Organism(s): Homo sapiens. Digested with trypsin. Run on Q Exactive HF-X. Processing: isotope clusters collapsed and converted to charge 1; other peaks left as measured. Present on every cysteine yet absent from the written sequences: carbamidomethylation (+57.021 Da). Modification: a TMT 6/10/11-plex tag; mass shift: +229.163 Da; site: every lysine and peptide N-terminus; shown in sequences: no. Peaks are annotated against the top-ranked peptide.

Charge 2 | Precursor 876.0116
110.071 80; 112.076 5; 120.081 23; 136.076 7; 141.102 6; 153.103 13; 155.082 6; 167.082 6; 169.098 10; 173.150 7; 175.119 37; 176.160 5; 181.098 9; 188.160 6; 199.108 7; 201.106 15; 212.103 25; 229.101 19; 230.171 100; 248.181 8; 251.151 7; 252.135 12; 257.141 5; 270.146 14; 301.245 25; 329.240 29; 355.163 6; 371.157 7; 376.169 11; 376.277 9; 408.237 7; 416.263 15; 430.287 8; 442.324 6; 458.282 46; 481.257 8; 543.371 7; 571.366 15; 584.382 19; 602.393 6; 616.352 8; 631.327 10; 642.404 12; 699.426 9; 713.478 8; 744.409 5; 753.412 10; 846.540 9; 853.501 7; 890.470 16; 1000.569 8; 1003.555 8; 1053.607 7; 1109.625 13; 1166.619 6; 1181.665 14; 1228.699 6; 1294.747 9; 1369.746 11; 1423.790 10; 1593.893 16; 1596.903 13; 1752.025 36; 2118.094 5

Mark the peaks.
H immonium = 110.071 | F immonium = 120.081 | y1 = 175.119 | int. GPG = 212.103 | tag ion = 230.171 | a1 = 301.245 | b1 = 329.240 | y3-NH3 = 408.237 | a2 = 430.287 | b2 = 458.282 | a3 = 543.371 | b3 = 571.366 | b4 = 642.404 | b5 = 699.426 | b7 = 853.501 | b8 = 1000.569 | y10 = 1109.625

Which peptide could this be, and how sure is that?
1) VEIAGPGFINVHLR (high)

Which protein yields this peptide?
Arginine--tRNA ligase, cytoplasmic (RARS1, P54136), residues 154 to 167.

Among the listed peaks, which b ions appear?
b1, b2, b3, b4, b5, b7 and b8.

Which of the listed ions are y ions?
y1 and y10.

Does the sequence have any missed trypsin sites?
None.